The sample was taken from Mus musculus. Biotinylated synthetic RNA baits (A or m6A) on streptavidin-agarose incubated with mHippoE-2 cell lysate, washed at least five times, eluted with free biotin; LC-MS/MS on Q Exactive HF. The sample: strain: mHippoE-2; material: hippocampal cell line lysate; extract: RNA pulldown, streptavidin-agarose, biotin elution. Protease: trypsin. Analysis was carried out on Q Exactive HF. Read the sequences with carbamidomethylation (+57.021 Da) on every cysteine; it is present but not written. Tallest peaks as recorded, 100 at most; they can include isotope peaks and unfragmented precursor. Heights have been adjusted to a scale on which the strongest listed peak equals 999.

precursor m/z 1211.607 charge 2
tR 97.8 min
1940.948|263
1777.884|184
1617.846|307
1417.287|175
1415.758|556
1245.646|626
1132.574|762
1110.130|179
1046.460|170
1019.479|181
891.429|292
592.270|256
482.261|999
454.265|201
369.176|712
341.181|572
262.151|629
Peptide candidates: {"(-17.03)-QGSILYCTTGIILQWLQSDSR": "99%"}
Monoisotopic mass: 2421.1998 Da
Share of listed intensity explained: 95%
Protein match: ATP-dependent DNA/RNA helicase DHX36 (Dhx36, Q8VHK9)
Protein positions: 297-317
Species: Mus musculus
Observed mass: 2421.199 Da
Residues the ladder does not order: Q1-I4, G10-I11, W15-L16, Q17-D19, S20-R21
Ions assigned: 262.151 y_2, 341.181 a_4, 369.176 b_4, 454.265 a_5, 482.261 b_5, 592.270 y_5, 891.429 y_7, 1019.479 y_8, 1046.460 b_10-18, 1132.574 y_9, 1245.646 y_10, 1415.758 y_12, 1617.846 y_14, 1777.884 y_15, 1940.948 y_16